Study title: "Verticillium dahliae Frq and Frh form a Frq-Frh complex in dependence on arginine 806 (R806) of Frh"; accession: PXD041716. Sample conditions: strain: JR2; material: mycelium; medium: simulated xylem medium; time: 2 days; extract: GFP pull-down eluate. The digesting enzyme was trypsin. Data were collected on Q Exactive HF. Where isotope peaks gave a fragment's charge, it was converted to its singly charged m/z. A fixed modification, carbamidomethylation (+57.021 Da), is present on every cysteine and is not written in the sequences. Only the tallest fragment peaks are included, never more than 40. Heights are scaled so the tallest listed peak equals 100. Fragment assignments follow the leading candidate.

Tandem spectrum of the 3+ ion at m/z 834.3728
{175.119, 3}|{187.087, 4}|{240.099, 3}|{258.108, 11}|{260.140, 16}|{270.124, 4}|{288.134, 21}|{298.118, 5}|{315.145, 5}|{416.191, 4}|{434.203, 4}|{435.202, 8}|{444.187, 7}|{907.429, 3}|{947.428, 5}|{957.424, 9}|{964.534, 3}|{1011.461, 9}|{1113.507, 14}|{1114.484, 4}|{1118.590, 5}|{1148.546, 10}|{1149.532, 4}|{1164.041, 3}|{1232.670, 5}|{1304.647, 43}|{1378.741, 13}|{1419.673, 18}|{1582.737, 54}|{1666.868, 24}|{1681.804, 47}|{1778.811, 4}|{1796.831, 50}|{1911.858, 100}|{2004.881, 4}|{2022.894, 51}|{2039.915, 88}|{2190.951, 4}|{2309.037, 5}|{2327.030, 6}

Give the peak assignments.
175.119: y1 +R
1148.546: y14
1304.647: y15 +R
1419.673: y16 +D
1582.737: y17 +Y
1681.804: y18 +V
1796.831: y19 +D
1911.858: y20 +D
2039.915: y21 +Q
1113.507: y22++ +W
947.428: y12-NH3
1778.811: y19-H2O
2022.894: y21-NH3
1011.461: y21-H2O++
2309.037: y23-H2O
258.108: b3-H2O
444.187: b4-H2O
260.140: TW-CO internal
270.124: TW-H2O internal
288.134: TW internal
315.145: WQ internal
416.191: TWQ internal
435.202: YDR internal

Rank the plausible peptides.
- SSTWQDDVYDRPSGGGGGGFGGVSR (99%)

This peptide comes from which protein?
SH3 domain-containing protein (BJF96_g2778, A0A2J8DM04), residues 281 to 305.

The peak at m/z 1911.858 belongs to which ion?
m/z 1911.858 is y20: the last 20 residues (DDVYDRPSGGGGGGFGGVSR), charge 1+.

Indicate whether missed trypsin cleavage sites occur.
No, none.